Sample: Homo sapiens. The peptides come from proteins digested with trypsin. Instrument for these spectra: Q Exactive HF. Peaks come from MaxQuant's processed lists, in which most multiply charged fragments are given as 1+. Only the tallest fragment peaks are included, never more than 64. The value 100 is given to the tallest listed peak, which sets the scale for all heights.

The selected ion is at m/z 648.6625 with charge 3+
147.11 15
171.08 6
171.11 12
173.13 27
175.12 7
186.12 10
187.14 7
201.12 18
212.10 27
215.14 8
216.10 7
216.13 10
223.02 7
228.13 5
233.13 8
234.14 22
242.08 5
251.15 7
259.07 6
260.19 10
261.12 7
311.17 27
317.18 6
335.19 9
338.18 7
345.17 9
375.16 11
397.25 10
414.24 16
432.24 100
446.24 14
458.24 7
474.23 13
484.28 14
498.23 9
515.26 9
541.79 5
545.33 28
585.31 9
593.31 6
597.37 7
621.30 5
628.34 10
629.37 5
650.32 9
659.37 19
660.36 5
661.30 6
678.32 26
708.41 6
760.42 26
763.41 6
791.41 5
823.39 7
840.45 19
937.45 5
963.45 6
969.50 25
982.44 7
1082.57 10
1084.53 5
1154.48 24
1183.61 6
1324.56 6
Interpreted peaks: y1 +K = 147.11, y2 +L = 260.19, y3 +H = 397.25, y4 +S = 484.28, y5 +L = 597.37, y7 +DQ = 840.45, y8 +E = 969.50, y9 +L = 1082.57, y9(2+) = 541.79, y10 +T = 1183.61, b2 +IS = 201.12, y6-NH3 = 708.41, a2 = 173.13, LSH internal = 338.18
Match: ISIEM(ox)NGTLEDQLSHLK
ID confidence: confident, 99%
PTMs: oxidation on M5
Formula: C82H138N22O30S
Theoretical neutral mass: 1942.9670 Da
Precursor mass error: -0.7 ppm
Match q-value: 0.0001
Order taken from the database: I1-S2, I3-G7, D11-Q12